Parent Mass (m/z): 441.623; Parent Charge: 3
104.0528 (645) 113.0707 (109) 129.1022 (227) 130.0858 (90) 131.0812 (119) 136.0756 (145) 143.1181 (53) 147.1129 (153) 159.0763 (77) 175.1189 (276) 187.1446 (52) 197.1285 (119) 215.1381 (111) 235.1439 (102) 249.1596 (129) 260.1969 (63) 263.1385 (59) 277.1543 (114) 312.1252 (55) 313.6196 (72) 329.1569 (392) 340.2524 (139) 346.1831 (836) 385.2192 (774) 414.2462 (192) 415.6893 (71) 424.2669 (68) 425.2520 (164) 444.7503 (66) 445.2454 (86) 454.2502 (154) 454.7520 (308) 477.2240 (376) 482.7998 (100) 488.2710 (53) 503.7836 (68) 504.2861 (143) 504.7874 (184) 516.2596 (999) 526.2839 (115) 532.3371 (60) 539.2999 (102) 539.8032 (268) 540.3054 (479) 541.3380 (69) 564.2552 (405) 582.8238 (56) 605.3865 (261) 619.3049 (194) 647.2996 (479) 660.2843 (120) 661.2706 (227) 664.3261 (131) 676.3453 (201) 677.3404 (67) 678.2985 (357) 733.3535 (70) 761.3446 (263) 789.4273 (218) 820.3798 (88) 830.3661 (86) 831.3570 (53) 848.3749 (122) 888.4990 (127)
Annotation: 147.1129 y1 | 260.1969 y2 | 541.3380 y9++ | 605.3865 y10++ | 482.7998 b8++ | 532.3371 b9++ | 129.1022 y1-H2O | 130.0858 y1-NH3
First choice: IKRLPVQEVLK
Confidence in the match: 0.90
Lower-ranked matches: none
Mods: none
Elemental formula: C61H111N17O15
Share of listed intensity explained: 8%
Species: Akkermansia muciniphila
Precursor neutral mass: 1321.847 Da
Order not shown by the fragments: R3-E8
Probable second peptide in the scan: RLDMMNSMGNR, charge 3, m/z 442.20; its peaks: 175.1189 y1 | 346.1831 y3 | 385.2192 b3 | 477.2240 y4 | 516.2596 b4 | 564.2552 y5 | 647.2996 b5 | 678.2985 y6 | 761.3446 b6 | 848.3749 b7

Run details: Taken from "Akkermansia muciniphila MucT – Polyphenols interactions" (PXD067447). In terms of species, the sample is from Akkermansia muciniphila ATCC BAA-835. The sample: strain: MucT (ATCC BAA-835); material: cells; medium: basal medium; treatment: vehicle control; time: 12 h. Enzyme: trypsin. Mass spectrometer Orbitrap Exploris 480, fragmentation HCD.